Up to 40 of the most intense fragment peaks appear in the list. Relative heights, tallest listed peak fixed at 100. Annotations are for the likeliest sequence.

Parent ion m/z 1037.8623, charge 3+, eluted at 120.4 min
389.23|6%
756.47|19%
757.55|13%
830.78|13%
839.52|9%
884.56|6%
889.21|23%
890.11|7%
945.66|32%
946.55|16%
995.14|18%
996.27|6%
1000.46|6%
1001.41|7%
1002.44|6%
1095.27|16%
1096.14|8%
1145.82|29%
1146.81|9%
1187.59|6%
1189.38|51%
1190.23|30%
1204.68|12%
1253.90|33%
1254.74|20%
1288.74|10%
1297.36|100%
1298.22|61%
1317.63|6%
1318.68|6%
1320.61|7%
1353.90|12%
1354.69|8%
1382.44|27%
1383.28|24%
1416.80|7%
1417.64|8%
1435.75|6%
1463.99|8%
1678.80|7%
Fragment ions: {"y8": 756.47, "y9": 884.56, "y12": 1320.61, "y13": 1435.75, "y16++": 889.21, "y17++": 945.66, "y18++": 995.14, "y20++": 1095.27, "y21++": 1145.82, "y22++": 1189.38, "y23++": 1253.90, "y24++": 1297.36, "y25++": 1353.90, "y26++": 1382.44, "y27++": 1463.99, "b4-NH3": 389.23, "b12-H2O": 1204.68, "b13-H2O": 1317.63, "b13-NH3": 1318.68, "b14-H2O": 1416.80}
Best hit: QGYGLSESTLSVLVQNDEFC(+57.02)KPGSVGVLK - 99%
Precursor error: +1.8 ppm
Intensity explained: 61%
Protein: Luciferin 4-monooxygenase (Dmel\CG6178, Q9VCC6)
Residues: 337-365
Organism: Drosophila melanogaster
Neutral mass: 3110.565 Da
Residues the ladder does not order: Q1-G2, L10-S11, V14-N16, E18-C20, P22-K29

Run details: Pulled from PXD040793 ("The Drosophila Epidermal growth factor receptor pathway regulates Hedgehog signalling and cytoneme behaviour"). Taxonomy: Drosophila melanogaster. The sample: material: whole larvae; genotype: act-Gal4, Gal80ts > UAS-Ihog-RFP; treatment: RFP-Trap pull-down of Ihog-RFP; time: 18 h transgene expression; extract: RFP-Trap immunoprecipitate. The protease here was trypsin. Precursors were fragmented using CID; instrument: LTQ Orbitrap Velos. The fragment scans are low resolution (about ±0.5 m/z).